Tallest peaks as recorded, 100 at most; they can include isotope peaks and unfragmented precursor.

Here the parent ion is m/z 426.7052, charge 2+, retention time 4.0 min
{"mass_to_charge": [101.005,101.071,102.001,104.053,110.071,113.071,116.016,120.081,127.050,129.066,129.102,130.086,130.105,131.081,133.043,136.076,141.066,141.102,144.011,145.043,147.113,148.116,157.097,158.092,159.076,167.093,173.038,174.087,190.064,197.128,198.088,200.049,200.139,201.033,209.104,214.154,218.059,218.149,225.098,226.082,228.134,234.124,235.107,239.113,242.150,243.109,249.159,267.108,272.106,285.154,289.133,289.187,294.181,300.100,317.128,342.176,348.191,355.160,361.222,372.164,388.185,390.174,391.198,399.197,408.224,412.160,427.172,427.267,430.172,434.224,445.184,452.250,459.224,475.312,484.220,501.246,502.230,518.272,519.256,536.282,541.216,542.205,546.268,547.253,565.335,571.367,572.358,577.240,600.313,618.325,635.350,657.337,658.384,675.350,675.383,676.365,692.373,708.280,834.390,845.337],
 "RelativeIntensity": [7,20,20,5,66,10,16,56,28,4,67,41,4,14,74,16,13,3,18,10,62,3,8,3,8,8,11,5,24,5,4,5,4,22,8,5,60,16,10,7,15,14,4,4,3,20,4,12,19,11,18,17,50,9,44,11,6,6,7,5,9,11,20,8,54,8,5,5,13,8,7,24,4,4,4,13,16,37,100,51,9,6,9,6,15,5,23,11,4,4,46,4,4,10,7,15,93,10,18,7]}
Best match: C[+57.0215]GVQNFK
Confidence: 99%
Modified residues: carbamidomethylation on C1
Chemical formula: C36H57N11O11S
Monoisotopic mass: 851.3960 Da
Mass error: -0.1 ppm
Explained intensity: 60%
Neutral mass: 851.396 Da
Stretches of unproven order: none
Fragment ions:
* 519.256 = y4-NH3
* 692.373 = y6
* 133.043 = a1
* 129.102 = y1-H2O
* 147.113 = y1
* 218.059 = b2
* 120.081 = Imm-F
* 408.224 = y3
* 536.282 = y4
* 294.181 = y2
* 635.350 = y5
* 317.128 = b3
* 130.086 = y1-NH3
* 518.272 = y4-H2O
* 190.064 = a2
* 101.071 = Imm-Q
* 243.109 = internal QN
* 391.198 = y3-NH3
* 289.133 = a3
* 228.134 = internal VQ
* 390.174 = internal QNF
* 342.176 = internal VQN
* 285.154 = internal GVQ
* 675.350 = y6-NH3
* 541.216 = b5-H2O
* 399.197 = internal GVQN
* 157.097 = internal GV
* 445.184 = b4
* 542.205 = b5-NH3
* 200.049 = b2-H2O
* 618.325 = y5-NH3
* 130.105 = y1-H2O M+1
* 200.139 = internal VQ-CO
* 148.116 = y1 M+1

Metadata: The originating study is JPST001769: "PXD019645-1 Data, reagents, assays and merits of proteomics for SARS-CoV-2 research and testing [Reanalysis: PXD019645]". For digestion, trypsin was used. For these measurements the instrument was Orbitrap Fusion Lumos.